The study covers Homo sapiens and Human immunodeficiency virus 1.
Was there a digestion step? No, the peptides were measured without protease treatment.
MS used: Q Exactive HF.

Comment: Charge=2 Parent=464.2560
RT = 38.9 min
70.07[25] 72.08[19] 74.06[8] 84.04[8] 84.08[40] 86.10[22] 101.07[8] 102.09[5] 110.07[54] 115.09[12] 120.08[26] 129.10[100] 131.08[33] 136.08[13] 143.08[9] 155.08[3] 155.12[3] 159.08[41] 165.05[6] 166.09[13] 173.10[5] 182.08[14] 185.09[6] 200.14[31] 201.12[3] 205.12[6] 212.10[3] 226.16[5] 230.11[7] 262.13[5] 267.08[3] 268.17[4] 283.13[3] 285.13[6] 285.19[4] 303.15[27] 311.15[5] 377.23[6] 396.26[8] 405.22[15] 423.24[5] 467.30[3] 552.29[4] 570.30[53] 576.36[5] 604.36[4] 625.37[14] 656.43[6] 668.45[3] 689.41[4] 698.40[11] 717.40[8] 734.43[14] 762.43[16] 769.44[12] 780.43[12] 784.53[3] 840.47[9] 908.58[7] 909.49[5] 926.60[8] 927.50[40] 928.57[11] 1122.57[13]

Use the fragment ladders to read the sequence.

Precursor m/z 464.2560, charge 2+, neutral mass 926.497 Da.

With water plus a proton (19.018) as the starting point, the y ladder from the C-terminus reads:
y1 166.09: +147.07 = F
y2 303.15: +137.06 = H
y(n) 570.30: +267.15 = a gap, not read here
y(n) 698.40: +128.10 = K
y(n) 769.44: +71.04 = A
y(n) 840.47: +71.03 = A
Difference between MH+ and the last y ion: 87.03 = S

In the b series, reading runs from the N-terminus and begins at a proton (1.007):
b2 159.08: +158.07 = a gap, perhaps A + S, or G + T
b3 230.11: +71.03 = A
b(n) 625.37: +395.26 = a gap, not read here
b(n) 762.43: +137.06 = H
End of the b ladder to MH+ - H2O: 147.06 = F

These steps get as far as SAAK{267.15}HF, leaving the gaps open.

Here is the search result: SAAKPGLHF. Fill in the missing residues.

- PGL: calculated 267.158, observed 267.15
Its calculated mass is 926.497 Da, and the precursor gives 926.497.

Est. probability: 0.99
Annotated peaks:
70.07  imm P
84.08  imm K-NH3
86.10  imm L/I
110.07  imm H
115.09  internal AA-CO
120.08  imm F
131.08  a2
143.08  internal AA
155.08  internal PG
159.08  b2
166.09  y1
200.14  internal AK
212.10  b3-H2O
226.16  internal KP
230.11  b3
268.17  internal PGL
285.13  y2-H2O
303.15  y2
396.26  internal KPGL
405.22  internal PGLH
570.30  y5
625.37  b7
698.40  y6
734.43  a8
762.43  b8
769.44  y7
840.47  y8
927.50  precursor